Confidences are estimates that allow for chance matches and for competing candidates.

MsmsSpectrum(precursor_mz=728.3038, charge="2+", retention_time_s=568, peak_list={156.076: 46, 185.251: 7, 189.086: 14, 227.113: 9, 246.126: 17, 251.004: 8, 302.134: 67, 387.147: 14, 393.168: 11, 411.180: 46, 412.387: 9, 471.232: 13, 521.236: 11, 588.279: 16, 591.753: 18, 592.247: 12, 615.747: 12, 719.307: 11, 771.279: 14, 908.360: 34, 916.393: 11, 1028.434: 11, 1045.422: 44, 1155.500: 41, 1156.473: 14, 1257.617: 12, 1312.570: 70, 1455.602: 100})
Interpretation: C[+57.0215]LHHTEGPHC[+57.0215]AH (prob. 0.99)
Mods: carbamidomethylation on C1 and carbamidomethylation on C10
Molecular formula: C59H86N22O18S2
Theoretical neutral mass: 1454.5932 Da
Explained intensity: 51%
Bond coverage: 6 of 11
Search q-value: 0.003
Species: Homo sapiens
Observed mass: 1454.593 Da
Peptide ends: one end was not made by the enzyme
Stretches of unproven order: C1-L2, T5-H9
Identified fragments: 156.076 is y1, 227.113 is y2, 246.126 is a2, 387.147 is y3, 393.168 is b3-H2O, 411.180 is b3, 591.753 is y10++, 719.307 is parent-H2O++, 908.360 is y8, 1045.422 is y9, 1455.602 is parent

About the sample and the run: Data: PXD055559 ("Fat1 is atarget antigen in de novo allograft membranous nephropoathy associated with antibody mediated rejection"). The sample under study is from Homo sapiens. Sample details: material: kidney allograft glomeruli (laser-microdissected, FFPE). Enzyme: trypsin. Measurements were performed with Q Exactive as the instrument.